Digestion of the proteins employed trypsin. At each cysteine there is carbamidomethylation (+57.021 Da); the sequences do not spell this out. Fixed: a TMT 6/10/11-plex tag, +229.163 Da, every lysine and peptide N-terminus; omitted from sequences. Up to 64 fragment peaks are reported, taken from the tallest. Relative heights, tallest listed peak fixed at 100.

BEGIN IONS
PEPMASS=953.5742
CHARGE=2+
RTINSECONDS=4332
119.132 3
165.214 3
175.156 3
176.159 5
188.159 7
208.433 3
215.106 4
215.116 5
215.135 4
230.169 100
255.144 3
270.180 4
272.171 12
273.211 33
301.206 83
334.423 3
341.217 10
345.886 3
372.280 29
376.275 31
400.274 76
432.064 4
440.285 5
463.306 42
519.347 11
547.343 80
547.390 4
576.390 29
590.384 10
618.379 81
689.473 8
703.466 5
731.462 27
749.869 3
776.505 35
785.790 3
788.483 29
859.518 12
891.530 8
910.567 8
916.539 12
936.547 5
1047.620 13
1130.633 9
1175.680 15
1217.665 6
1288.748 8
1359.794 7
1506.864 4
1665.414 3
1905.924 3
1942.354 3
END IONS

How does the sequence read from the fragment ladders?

With a charge of 2+, the precursor at m/z 953.5742 amounts to 1905.134 Da as a neutral molecule.

y ions read from the C-terminal end; the starting point is water plus a proton (19.018):
y1 376.275: +357.257 = K(+229.16)
y2 463.306: +87.031 = S
y3 576.390: +113.084 = L/I
y4 689.473: +113.083 = L/I
y5 776.505: +87.032 = S
y6 891.530: +115.025 = D
y? 1047.620: +156.090 = a gap consistent with R, or G + V
y? 1175.680: +128.060 = a gap consistent with Q, or A + G
y? 1359.794: +184.114 = a gap consistent with A + L/I
y? 1506.864: +147.070 = F
Final y -> MH+: 399.28 = a gap consistent with A + V, or G + L/I, after taking off the terminal +229.16

Stepping through the b ions from the N-terminus, beginning from a proton (1.007):
b1 301.206: +300.199 = A with the terminal +229.16
b2 400.274: +99.068 = V
b3 547.343: +147.069 = F
b4 618.379: +71.036 = A
b5 731.462: +113.083 = L/I
b6 788.483: +57.021 = G
b7 859.518: +71.035 = A
b8 916.539: +57.021 = G
b10 1130.633: +214.094 = a gap consistent with D + V
b11 1217.665: +87.032 = S

Joining the ladders at b 916.539 and y 891.530: 99.08 = V

Spectrum assigned to AVFALGAGVDSILSK (calc. 1905.134 Da). The ladders do not distinguish L from I.

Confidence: 0.99
Peak labels:
ion	m/z
intact tag	230.169
a1	273.211
b1	301.206
a2	372.280
y1	376.275
b2	400.274
y2	463.306
a3	519.347
b3	547.343
y3	576.390
a4	590.384
b4	618.379
y4	689.473
a5	703.466
b5	731.462
y5	776.505
b6	788.483
b7	859.518
y6	891.530
b8	916.539
y8	1047.620
b10	1130.633
y10	1175.680
b11	1217.665
y12	1359.794
y13	1506.864